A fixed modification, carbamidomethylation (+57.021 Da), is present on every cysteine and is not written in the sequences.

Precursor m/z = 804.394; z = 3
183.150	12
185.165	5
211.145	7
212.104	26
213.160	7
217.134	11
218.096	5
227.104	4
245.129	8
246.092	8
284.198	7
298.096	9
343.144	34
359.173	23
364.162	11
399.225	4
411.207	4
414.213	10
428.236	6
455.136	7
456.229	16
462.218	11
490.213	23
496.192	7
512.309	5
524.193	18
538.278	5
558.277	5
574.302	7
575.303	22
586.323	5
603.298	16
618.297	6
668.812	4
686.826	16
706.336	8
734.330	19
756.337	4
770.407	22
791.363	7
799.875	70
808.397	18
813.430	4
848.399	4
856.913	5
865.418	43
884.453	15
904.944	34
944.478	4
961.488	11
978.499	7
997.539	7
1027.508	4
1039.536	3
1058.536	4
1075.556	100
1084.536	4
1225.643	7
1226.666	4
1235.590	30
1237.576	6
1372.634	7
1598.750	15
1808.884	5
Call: FPNMIPIPEHCPIGPTNTYGR
Est. probability: 99%
Elemental formula: C108H163N29O30S2
Calculated monoisotopic mass: 2410.1562 Da
Explained intensity: 81%
Cleavages seen: 11 of 20
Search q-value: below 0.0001
Organism: Gibberella zeae
Order not fixed by the main ion series: F1-P2, P6-I7, P8-E9, P15-R21
Interpreted peaks: 808.397 = y7 | 865.418 = y8 | 978.499 = y9 | 1075.556 = y10 | 538.278 = y10(2+) | 1235.590 = y11 | 618.297 = y11(2+) | 1372.634 = y12 | 686.826 = y12(2+) | 1598.750 = y14 | 799.875 = y14(2+) | 1808.884 = y16 | 904.944 = y16(2+) | 961.488 = y17(2+) | 245.129 = b2 | 359.173 = b3 | 490.213 = b4 | 603.298 = b5 | 813.430 = b7 | 1039.536 = b9 | 668.812 = b11(2+) | 791.363 = y7-NH3 | 848.399 = y8-NH3 | 1058.536 = y10-NH3 | 217.134 = a2 | 462.218 = a4 | 575.303 = a5 | 183.150 = int(IP-CO) | 211.145 = int(IP) | 212.104 = int(PN) | 218.096 = int(NM-CO) | 227.104 = int(PE) | 246.092 = int(NM) | 298.096 = int(HC) | 343.144 = int(PNM) | 364.162 = int(PEH) | 456.229 = int(PNMI) | 524.193 = int(PEHC) | 574.302 = int(PIPEH) | 734.330 = int(PIPEHC)

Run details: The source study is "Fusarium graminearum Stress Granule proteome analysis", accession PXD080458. The sample was taken from Fusarium graminearum. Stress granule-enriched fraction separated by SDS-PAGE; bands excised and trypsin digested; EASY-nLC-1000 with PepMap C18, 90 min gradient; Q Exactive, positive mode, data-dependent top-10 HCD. Sample details: extract: stress granule-enriched fraction. The protease here was trypsin. MS/MS acquired on Q Exactive.